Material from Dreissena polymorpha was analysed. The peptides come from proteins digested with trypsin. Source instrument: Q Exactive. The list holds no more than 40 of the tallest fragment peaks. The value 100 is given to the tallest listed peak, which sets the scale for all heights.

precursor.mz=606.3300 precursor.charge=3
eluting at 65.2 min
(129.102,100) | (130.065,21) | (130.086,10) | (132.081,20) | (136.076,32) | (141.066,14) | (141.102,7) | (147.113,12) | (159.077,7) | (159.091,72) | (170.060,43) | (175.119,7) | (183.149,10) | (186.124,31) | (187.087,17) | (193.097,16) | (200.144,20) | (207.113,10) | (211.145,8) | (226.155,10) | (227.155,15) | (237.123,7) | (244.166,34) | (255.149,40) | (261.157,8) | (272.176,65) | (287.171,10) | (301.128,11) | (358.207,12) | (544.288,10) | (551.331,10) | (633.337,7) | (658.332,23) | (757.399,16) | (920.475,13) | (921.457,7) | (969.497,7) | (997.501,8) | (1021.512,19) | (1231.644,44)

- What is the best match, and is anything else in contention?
  WITGKPLTYVNWNPK (very strong)

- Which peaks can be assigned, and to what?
  129.102 y(1)-H2O+, 159.091 imm(W), 272.176 a(2)+, 1231.644 y(10)+, 244.166 y(2)+, 136.076 imm(Y), 186.124 GK internal, 658.332 y(5)+, 1021.512 y(8)+, 757.399 y(6)+, 141.066 TG-H2O internal, 358.207 y(3)+, 147.113 y(1)+, 301.128 NW internal, 183.149 PL-CO internal, 226.155 y(2)-H2O+, 287.171 TGK internal, 130.086 y(1)-NH3+, 544.288 y(4)+, 211.145 PL internal, 159.077 TG internal

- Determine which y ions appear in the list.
  y1, y2, y3, y4, y5, y6, y8 and y10.

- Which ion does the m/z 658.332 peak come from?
  m/z 658.332 is assigned as y(5)+, that is, the last 5 residues (NWNPK), charge 1+.

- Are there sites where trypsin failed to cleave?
  It has none.